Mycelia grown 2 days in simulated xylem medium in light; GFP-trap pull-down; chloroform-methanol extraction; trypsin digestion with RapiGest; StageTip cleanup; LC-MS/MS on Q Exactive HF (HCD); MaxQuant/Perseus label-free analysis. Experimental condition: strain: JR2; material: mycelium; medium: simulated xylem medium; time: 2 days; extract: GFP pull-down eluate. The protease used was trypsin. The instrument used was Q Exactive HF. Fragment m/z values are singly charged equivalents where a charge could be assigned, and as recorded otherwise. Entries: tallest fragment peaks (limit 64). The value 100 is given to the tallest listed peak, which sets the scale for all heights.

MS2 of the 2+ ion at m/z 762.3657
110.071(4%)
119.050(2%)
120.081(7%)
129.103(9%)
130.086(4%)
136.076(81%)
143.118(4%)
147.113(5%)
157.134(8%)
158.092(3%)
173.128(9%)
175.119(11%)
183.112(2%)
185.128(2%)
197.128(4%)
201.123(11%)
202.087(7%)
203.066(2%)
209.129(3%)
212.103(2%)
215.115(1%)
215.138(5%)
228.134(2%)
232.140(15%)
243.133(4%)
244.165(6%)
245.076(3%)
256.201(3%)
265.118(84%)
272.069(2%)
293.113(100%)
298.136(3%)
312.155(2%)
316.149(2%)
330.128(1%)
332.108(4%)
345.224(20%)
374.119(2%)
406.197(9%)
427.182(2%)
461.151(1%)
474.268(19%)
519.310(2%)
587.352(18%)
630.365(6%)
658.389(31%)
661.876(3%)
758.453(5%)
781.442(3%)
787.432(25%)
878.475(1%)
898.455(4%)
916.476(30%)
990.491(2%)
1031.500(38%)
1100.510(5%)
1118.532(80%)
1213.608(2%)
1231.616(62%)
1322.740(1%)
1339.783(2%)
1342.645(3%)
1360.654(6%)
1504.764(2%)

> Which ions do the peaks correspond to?
175.119 [y(1) +R] | 232.140 [y(2) +G] | 345.224 [y(3) +L] | 474.268 [y(4) +E] | 587.352 [y(5) +L] | 658.389 [y(6) +A] | 787.432 [y(7) +E] | 916.476 [y(8) +E] | 1031.500 [y(9) +D] | 1118.532 [y(10) +S] | 1231.616 [y(11) +L] | 1360.654 [y(12) +E] | 293.113 [b(2) +YE] | 406.197 [b(3) +L] | 158.092 [y(1)-NH3] | 215.115 [y(2)-NH3] | 898.455 [y(8)-H2O] | 1213.608 [y(11)-H2O] | 1342.645 [y(12)-H2O] | 265.118 [a(2)] | 157.134 [internal-AL-CO] | 173.128 [internal-LS-CO] | 183.112 [internal-LS-H2O] | 185.128 [internal-AL] | 201.123 [internal-LS] | 203.066 [internal-SD] | 215.138 [internal-EL-CO] | 243.133 [internal-EL] | 245.076 [internal-DE] | 316.149 [internal-LSD] | 330.128 [internal-EEA] | 332.108 [internal-SDE] | 374.119 [internal-DEE] | 461.151 [internal-SDEE] | 136.076 [immonium Y]

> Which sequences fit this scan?
YELSDEEALELGR, almost certain

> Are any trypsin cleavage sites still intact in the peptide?
Zero.

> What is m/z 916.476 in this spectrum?
Ion: y(8). m/z: 916.476. Corresponds to the last 8 residues (EEALELGR), charge 1+.

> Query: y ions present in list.
y1, y2, y3, y4, y5, y6, y7, y8, y9, y10, y11 and y12.

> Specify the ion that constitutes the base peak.
The peak at m/z 293.113 is b(2): the first 2 residues (YE), charge 1+.